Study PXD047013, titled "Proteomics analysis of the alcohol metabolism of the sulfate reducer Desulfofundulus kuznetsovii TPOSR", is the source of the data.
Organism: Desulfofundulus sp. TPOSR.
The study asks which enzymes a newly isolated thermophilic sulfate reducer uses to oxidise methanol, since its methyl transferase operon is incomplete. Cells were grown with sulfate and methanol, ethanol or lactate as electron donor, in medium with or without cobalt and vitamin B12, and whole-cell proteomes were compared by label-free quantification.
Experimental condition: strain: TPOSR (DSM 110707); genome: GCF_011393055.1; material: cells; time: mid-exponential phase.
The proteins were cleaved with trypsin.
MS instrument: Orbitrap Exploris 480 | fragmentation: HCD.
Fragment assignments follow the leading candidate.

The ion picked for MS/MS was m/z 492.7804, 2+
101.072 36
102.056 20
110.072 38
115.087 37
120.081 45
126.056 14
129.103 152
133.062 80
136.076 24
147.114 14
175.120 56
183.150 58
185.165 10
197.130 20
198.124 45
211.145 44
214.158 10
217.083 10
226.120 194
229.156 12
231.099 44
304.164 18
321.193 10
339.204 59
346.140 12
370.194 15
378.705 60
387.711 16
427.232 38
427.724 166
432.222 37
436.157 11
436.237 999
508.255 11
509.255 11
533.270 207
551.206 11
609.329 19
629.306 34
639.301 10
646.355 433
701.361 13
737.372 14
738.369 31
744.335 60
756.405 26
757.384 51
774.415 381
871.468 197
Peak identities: 175.120 y1; 304.164 y2; 432.222 y3; 533.270 y4; 646.355 y5; 774.415 y6; 387.711 y6²⁺; 871.468 y7; 436.237 y7²⁺; 211.145 b2; 339.204 b3; 756.405 y6-H2O; 757.384 y6-NH3; 378.705 y6-H2O²⁺; 427.232 y7-H2O²⁺; 427.724 y7-NH3²⁺; 321.193 b3-H2O; 183.150 a2; 198.124 int. PQ-CO; 226.120 int. PQ; 101.072 imm(Q); 102.056 imm(E)
Top hit: IPQLTQER
Certainty: very strong
Formula: C42H73N13O14
Bond coverage: 7 of 7
Precursor neutral mass: 983.546 Da
Peptide ends: one end was not made by the enzyme
Order not shown by the fragments: none